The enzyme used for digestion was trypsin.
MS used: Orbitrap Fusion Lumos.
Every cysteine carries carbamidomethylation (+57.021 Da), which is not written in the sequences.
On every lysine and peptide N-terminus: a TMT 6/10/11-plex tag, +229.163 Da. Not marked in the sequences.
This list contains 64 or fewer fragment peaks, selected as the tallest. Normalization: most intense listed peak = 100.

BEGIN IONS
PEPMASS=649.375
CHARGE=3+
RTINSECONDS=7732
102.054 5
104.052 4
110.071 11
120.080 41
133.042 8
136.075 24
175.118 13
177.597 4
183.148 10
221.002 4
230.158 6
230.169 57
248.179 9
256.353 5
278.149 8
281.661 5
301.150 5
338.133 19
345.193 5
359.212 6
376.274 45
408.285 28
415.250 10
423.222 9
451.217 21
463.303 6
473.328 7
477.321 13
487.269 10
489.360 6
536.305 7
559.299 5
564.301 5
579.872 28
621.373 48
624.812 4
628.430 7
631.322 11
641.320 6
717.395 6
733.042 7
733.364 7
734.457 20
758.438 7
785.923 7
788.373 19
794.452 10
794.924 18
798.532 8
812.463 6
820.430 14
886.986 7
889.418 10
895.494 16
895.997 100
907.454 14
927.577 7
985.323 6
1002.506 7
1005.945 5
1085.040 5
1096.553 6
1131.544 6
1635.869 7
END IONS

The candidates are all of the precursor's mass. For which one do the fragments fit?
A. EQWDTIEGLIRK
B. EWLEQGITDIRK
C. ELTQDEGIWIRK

Select A (EQWDTIEGLIRK). Ion types: b and y; matched: 11 for A, 4 for B and 5 for C.

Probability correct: 0.99
Fragment annotation:
| m/z | ion |
|---|---|
| 376.27 | y1+ |
| 408.29 | y5++ |
| 579.87 | y8++ |
| 794.45 | y11++ |
| 359.21 | b1+ |
| 487.27 | b2+ |
| 788.37 | b4+ |
| 889.42 | b5+ |
| 1002.51 | b6+ |
| 1131.54 | b7+ |
| 785.92 | b11++ |
| 628.43 | y3-NH3+ |
| 798.53 | y5-NH3+ |
| 927.58 | y6-NH3+ |
| 102.05 | E immonium |
| 230.17 | intact tag |